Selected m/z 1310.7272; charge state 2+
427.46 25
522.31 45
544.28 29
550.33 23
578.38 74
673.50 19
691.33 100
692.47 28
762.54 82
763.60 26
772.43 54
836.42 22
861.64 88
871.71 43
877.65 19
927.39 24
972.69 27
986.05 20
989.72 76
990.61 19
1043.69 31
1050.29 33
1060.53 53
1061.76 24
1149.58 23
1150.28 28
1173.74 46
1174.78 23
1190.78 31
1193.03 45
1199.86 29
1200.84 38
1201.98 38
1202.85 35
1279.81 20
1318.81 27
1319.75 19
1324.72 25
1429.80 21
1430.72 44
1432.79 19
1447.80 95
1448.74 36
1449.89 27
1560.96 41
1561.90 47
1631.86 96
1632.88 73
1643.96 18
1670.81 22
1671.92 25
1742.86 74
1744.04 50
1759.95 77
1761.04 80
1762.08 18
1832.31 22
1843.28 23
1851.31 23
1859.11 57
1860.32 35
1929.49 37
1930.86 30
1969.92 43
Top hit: not identified
Observed mass: 2619.440 Da

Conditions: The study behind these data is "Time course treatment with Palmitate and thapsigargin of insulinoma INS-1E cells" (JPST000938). The material is from Rattus rattus. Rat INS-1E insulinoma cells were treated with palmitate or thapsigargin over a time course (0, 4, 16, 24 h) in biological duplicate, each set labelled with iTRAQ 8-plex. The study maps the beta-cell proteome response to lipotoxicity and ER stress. Recorded for this sample: material: INS-1E insulinoma cells; strain: INS-1E. The digesting enzyme was trypsin. The peptide ions were fragmented by CID; the mass spectrometer was LTQ Orbitrap Velos. The fragment scans are low resolution (about ±0.5 m/z).